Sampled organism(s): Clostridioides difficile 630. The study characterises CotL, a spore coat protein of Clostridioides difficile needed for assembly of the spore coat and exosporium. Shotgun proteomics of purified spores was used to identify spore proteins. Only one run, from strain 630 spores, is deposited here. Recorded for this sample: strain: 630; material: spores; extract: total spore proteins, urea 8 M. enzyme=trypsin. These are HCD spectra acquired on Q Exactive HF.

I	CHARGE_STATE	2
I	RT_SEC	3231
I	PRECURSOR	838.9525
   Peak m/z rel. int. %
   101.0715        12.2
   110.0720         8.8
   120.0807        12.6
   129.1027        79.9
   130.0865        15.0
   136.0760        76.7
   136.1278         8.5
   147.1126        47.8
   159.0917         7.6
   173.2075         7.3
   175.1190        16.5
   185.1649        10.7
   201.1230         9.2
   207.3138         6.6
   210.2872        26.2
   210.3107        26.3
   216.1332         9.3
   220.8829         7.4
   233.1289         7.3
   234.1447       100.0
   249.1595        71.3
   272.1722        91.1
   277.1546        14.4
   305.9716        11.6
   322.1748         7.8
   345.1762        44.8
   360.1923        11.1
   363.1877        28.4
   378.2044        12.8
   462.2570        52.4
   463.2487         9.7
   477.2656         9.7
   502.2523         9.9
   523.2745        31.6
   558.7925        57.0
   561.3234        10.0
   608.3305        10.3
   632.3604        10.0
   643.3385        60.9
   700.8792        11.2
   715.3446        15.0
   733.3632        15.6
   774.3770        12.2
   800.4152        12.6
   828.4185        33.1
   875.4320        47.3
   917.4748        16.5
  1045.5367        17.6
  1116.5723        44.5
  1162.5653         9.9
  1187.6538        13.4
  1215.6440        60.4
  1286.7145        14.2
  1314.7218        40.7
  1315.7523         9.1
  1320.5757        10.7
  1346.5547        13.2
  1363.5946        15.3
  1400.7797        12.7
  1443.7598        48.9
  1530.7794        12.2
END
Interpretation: YIGAGRDAIQAVVESK
Probability correct: 99%
Other candidates: n/a
PTMs: none; Chemical formula: C73H121N21O24; Calculated monoisotopic mass: 1675.8893 Da; Precursor mass error: +0.7 ppm; Matched intensity: 64%; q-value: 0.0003; From protein: Fructose-1,6-bisphosphate aldolase (fba, Q188J1); Location: 281-296
Annotation:
147.1126 → y1+
234.1447 → y2+
363.1877 → y3+
462.2570 → y4+
561.3234 → y5+
632.3604 → y6+
700.8792 → y14++
277.1546 → b2+
733.3632 → b7+
917.4748 → b9+
1045.5367 → b10+
523.2745 → b10++
1116.5723 → b11+
558.7925 → b11++
1215.6440 → b12+
608.3305 → b12++
1314.7218 → b13+
1443.7598 → b14+
1530.7794 → b15+
129.1027 → y1-H2O+
130.0865 → y1-NH3+
216.1332 → y2-H2O+
345.1762 → y3-H2O+
715.3446 → b7-H2O+
249.1595 → a2+
1187.6538 → a12+
1286.7145 → a13+
101.0715 → immonium Q
136.0760 → immonium Y